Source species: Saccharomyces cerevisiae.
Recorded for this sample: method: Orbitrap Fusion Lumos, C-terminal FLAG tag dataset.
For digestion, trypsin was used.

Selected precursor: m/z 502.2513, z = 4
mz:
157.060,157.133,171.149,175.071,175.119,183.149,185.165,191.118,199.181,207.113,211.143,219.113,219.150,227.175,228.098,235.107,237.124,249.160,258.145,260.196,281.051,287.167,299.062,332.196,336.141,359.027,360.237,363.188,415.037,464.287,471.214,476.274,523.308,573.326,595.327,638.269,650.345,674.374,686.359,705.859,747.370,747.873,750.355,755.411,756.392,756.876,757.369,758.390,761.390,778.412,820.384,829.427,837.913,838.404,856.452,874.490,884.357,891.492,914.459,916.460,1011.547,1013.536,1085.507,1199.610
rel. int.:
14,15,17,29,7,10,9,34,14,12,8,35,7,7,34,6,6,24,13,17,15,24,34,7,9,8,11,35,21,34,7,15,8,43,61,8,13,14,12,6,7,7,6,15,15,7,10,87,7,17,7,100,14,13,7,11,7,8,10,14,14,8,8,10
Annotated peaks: a2+ (191.118) | b2+ (219.113) | y2-H2O+ (258.145) | y5++ (287.167) | b3+ (332.196) | y3+ (363.188) | y4+ (476.274) | y5+ (573.326) | y6+ (674.374) | y12++ (705.859) | y13-H2O++ (747.370) | y13-NH3++ (747.873) | b13-H2O++ (756.876) | y14++ (837.913) | y8+ (874.490) | y9+ (1011.547)
Sequences that fit: {"FALYTDFHHTVTPLSEK": "90%"}
PTMs: none
Mass error: -9.2 ppm
Share of listed intensity explained: 26%
Protein match: C-22 sterol desaturase ERG5 (ERG5, P54781)
Organism: Saccharomyces cerevisiae
Observed mass: 2004.976 Da
Residues whose order the peaks leave open: F1-A2, Y4-T5, D6-H8, T10-V11, S15-K17